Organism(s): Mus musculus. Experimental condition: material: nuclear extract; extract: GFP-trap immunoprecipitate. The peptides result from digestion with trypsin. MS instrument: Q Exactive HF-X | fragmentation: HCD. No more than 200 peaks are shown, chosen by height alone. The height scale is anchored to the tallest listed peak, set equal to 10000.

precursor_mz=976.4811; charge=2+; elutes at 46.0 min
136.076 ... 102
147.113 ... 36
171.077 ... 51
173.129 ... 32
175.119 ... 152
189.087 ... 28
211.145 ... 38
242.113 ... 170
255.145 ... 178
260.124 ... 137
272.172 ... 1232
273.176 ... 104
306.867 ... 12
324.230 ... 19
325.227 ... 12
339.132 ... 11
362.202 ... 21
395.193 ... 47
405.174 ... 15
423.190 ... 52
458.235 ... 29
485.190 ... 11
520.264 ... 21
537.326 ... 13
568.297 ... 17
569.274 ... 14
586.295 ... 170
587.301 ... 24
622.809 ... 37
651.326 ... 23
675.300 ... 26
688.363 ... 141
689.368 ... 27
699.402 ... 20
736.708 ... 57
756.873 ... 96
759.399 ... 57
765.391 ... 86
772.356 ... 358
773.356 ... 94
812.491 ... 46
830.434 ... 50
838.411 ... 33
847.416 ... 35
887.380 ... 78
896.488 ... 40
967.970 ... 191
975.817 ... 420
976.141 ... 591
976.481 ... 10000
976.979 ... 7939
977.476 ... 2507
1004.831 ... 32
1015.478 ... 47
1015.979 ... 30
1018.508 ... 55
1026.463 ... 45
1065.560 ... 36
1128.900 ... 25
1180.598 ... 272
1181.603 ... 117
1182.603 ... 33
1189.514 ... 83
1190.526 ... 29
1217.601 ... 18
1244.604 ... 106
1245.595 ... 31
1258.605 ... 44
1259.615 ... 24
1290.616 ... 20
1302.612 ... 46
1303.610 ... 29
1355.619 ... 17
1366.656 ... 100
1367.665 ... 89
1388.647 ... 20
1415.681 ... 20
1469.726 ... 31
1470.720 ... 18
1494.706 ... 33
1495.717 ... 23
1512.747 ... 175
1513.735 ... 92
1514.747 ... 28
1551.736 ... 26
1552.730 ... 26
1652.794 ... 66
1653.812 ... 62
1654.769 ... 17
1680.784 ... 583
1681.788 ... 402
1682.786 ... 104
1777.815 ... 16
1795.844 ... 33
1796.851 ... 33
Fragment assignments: Y immonium (136.076) | b2-H2O (171.077) | y1 (175.119) | b2 (189.087) | PL internal (211.145) | b3-H2O (242.113) | y2-NH3 (255.145) | b3 (260.124) | y2 (272.172) | y2 M+1 (273.176) | PLL internal (324.230) | a4 (395.193) | b4-H2O (405.174) | b4 (423.190) | y4 (458.235) | y5-NH3 (569.274) | y5 (586.295) | y5 M+1 (587.301) | y11-H2O++ (651.326) | y13-NH3++ (756.873) | y13++ (765.391) | y7 (772.356) | y7 M+1 (773.356) | y14-NH3++ (838.411) | y8 (887.380) | p-NH3++ (967.970) | p++ (976.481) | p++ M+1 (976.979) | p++ M+2 (977.476) | y9-NH3 (1026.463) | b9 (1065.560) | b10 (1180.598) | b10 M+1 (1181.603) | b10 M+2 (1182.603) | y10-NH3 (1189.514) | y10-NH3 M+1 (1190.526) | y11-NH3 (1302.612) | y11-NH3 M+1 (1303.610) | b12 (1366.656) | b12 M+1 (1367.665) | y12-NH3 (1415.681) | b13 (1494.706) | b13 M+1 (1495.717) | y13-NH3 (1512.747) | b14 (1551.736) | b14 M+1 (1552.730) | a15 (1652.794) | b15 (1680.784) | b15 M+1 (1681.788) | b15 M+2 (1682.786) | b16 (1777.815)
First choice: STAYPLLYRDGEQGEPR
Estimated confidence: secure, 99%
Other candidates: none in contention
Mods: none
Molecular formula: C85H130N24O29
Theoretical neutral mass: 1950.9436 Da
Mass error: +2.1 ppm
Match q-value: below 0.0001
Species: Mus musculus
Neutral mass: 1950.948 Da
Stretches of unproven order: S1-T2, P5-R9, G11-E12